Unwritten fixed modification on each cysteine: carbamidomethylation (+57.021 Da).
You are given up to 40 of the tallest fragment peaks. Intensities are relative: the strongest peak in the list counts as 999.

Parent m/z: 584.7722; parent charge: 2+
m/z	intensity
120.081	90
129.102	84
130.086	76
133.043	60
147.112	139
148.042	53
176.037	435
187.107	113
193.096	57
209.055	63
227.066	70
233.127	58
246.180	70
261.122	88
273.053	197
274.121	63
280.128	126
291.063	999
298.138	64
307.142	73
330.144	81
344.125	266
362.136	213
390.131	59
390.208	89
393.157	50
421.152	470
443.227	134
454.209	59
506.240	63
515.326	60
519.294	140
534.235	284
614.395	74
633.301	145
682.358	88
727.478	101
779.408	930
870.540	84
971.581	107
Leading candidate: (+27.99)-M(+15.99)DVPYCIVK
How sure: probable, 85%
Monoisotopic mass: 1167.5304 Da
Precursor mass error: -0.5 ppm
Matched intensity: 74%
Bond coverage: 7 of 8
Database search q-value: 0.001
From protein: Large ribosomal subunit protein eL8 (rpl7a, Q54ZD1)
Protein's organism: Dictyostelium discoideum
Precursor neutral mass: 1167.530 Da
Order not fixed by the main ion series: C6-I7
What each peak is:
  129.102 y(1)-18
  130.086 y(1)-17
  133.043 immonium C(cam)
  147.112 y(1)
  148.042 a(1)
  176.037 b(1)
  227.066 b(2)-64
  233.127 PY-28 internal
  246.180 y(2)
  261.122 PY internal
  273.053 b(2)-18
  274.121 CI internal
  291.063 b(2)
  362.136 a(3)
  390.131 b(3)
  390.208 y(6)^2+
  421.152 PYC internal
  519.294 y(4)
  534.235 PYCI internal
  633.301 PYCIV internal
  682.358 y(5)
  779.408 y(6)

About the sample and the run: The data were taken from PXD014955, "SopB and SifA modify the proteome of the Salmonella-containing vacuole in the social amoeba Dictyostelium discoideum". Species in the dataset: Dictyostelium discoideum and Salmonella enterica subsp. enterica serovar Typhimurium str. 14028S. Sample details: fraction: gel slice 7. For digestion, trypsin was used. Fragmentation by HCD; spectra measured on Q Exactive.